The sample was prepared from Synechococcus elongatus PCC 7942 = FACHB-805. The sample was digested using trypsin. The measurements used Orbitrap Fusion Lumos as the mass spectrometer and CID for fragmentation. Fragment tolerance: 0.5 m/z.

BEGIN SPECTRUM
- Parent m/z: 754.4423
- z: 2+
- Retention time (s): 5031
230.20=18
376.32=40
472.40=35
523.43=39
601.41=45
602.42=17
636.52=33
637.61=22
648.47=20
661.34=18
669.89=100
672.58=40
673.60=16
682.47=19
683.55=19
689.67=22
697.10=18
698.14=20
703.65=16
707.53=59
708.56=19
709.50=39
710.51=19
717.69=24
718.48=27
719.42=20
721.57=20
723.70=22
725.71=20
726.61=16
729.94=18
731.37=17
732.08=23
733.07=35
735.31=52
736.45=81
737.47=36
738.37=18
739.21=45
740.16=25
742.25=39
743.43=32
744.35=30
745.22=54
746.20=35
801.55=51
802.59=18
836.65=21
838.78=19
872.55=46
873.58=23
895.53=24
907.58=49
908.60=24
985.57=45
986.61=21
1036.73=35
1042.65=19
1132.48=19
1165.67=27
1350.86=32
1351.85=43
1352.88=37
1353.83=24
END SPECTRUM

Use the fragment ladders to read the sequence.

The neutral mass of the precursor (m/z 754.4423, 2+) is 1506.870 Da.

The y series is read from the C-terminus and starts from water plus a proton (19.018):
y1 376.32: +357.30 = K(+229.16)
y2 523.43: +147.11 = F
y3 636.52: +113.09 = L/I
y4 707.53: +71.01 = A
y5 836.65: +129.12 = E
y6 907.58: +70.93 = A
y7 1036.73: +129.15 = E
y8 1165.67: +128.94 = E
Final y -> MH+: 342.21 = L/I with the terminal +229.16

b series, read from the N-terminus, beginning at a proton (1.007):
b2 472.40: +471.39 = a gap consistent with E + L/I, or N + Q, after taking off the terminal +229.16
b3 601.41: +129.01 = E
b4 672.58: +71.17 = A
b5 801.55: +128.97 = E
b6 872.55: +71.00 = A
b7 985.57: +113.02 = L/I
Spacing between the final b ion and MH+ minus water: 504.30 = a gap consistent with F + K(+229.16), or K(+229.16) + M(+15.99)

Calculated mass 1506.870 Da; matched peptide (tmt)-LEEAEALFK(tmt). The mass differences alone cannot distinguish L from I.

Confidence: near certain, 99%
Annotation: 376.32 is y1; 523.43 is y2; 636.52 is y3; 707.53 is y4; 836.65 is y5; 907.58 is y6; 1036.73 is y7; 1165.67 is y8; 472.40 is b2; 601.41 is b3; 672.58 is b4; 801.55 is b5; 872.55 is b6; 985.57 is b7; 745.22 is precursor-H2O²⁺; 602.42 is b3 M+1; 673.60 is b4 M+1; 708.56 is y4 M+1; 802.59 is b5 M+1; 873.58 is b6 M+1; 908.60 is y6 M+1; 986.61 is b7 M+1